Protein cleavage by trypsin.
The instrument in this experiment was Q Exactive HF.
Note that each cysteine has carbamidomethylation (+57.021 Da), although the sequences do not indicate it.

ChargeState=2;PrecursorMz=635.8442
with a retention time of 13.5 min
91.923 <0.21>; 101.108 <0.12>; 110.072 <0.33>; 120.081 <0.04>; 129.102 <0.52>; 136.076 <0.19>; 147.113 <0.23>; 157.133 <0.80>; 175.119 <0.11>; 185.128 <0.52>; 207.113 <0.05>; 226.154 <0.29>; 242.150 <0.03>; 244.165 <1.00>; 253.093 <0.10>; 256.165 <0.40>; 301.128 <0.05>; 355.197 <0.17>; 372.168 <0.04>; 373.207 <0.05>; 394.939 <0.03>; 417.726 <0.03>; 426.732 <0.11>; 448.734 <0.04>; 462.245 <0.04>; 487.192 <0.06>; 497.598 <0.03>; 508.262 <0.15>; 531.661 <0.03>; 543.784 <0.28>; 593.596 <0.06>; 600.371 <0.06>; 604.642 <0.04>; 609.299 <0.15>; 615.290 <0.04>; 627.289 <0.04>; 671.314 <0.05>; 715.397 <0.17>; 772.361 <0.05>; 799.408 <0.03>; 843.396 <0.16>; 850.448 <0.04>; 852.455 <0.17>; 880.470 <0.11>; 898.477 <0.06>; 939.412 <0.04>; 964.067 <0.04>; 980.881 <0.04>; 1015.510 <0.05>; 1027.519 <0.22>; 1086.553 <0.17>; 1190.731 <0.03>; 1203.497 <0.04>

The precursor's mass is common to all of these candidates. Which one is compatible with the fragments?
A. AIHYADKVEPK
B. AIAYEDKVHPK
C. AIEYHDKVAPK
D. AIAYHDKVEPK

(D)

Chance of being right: 99%
Matched peaks: 101.108 imm(K), 110.072 imm(H), 129.102 y1-H2O, 136.076 imm(Y), 147.113 y1, 157.133 a2, 185.128 b2, 226.154 y2-H2O, 244.165 y2, 253.093 int HD, 256.165 b3, 301.128 int YH, 355.197 y3-H2O, 372.168 int AYH, 373.207 y3, 417.726 y7-H2O++, 426.732 y7++, 487.192 int AYHD, 508.262 y8++, 543.784 y9++, 600.371 y5, 671.314 b6, 715.397 y6, 799.408 b7, 852.455 y7, 880.470 b8-H2O, 898.477 b8, 1015.510 y8, 1027.519 b9, 1086.553 y9